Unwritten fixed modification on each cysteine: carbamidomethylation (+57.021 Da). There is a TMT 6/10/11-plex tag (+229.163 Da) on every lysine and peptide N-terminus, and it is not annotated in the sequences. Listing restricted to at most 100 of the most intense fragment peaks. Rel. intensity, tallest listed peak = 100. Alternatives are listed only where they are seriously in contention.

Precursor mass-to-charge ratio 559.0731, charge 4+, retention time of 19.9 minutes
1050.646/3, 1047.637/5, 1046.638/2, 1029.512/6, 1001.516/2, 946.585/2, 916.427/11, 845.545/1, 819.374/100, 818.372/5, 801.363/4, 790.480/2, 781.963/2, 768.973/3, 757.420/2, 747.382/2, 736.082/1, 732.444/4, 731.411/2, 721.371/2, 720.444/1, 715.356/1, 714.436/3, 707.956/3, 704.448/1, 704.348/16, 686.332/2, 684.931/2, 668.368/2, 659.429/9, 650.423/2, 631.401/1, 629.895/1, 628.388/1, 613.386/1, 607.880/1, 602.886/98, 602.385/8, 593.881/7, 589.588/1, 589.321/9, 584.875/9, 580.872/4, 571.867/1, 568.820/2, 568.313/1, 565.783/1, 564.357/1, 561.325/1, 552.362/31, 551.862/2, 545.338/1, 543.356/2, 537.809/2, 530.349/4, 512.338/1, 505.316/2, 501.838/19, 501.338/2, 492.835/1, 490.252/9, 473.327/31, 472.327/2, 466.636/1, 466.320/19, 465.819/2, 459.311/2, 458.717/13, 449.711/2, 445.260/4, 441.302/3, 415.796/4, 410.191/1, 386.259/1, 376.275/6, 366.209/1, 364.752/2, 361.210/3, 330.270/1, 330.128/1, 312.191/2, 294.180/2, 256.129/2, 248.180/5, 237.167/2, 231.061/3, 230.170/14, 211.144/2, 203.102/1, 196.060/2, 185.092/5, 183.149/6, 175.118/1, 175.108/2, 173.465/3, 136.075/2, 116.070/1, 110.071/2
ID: MEVDDPITTATKPK
How sure: secure, 99%
Monoisotopic mass: 2232.2644 Da
Precursor error: -0.5 ppm
Explained intensity: 77%
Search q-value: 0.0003
Protein: Ubiquitin-like domain-containing protein (CTHT_0006060, G0RYB1)
Residues the ladder does not order: none
Identified fragments: int TT-CO at 175.108; int PI-CO at 183.149; int TT-H2O at 185.092; int TT at 203.102; int PI at 211.144; whole tag at 230.170; int DD at 231.061; y2 2+ at 237.167; int PIT-H2O at 294.180; int PIT at 312.191; int VDD at 330.128; b1 at 361.210; y1 at 376.275; y3 2+ at 415.796; int TK-H2O at 441.302; int TK at 459.311; y4 2+ at 466.320; y2 at 473.327; b2 at 490.252; y5-H2O 2+ at 492.835; y5 2+ at 501.838; int ATK-H2O at 512.338; int ATK at 530.349; y6-H2O 2+ at 543.356; y6 2+ at 552.362; a3 at 561.325; b3 at 589.321; y7-H2O 2+ at 593.881; y7 2+ at 602.886; int TATK at 631.401; y8-H2O 2+ at 650.423; y8 2+ at 659.429; b4-H2O at 686.332; b4 at 704.348; y9 2+ at 707.956; b5-H2O at 801.363; b5 at 819.374; b6 at 916.427; a7 at 1001.516; b7 at 1029.512

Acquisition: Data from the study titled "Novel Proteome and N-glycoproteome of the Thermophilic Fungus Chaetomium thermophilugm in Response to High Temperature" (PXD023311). Species sampled: Thermochaetoides thermophila. Experimental condition: strain: CGMCC 3.17990; material: mycelium; medium: CCM medium; time: 3 days growth; temperature: 30, 50 and 55 °C mixed in one TMT set; fraction: 18. Protease used: trypsin. The measurements used Q Exactive Plus as the mass spectrometer and HCD for fragmentation.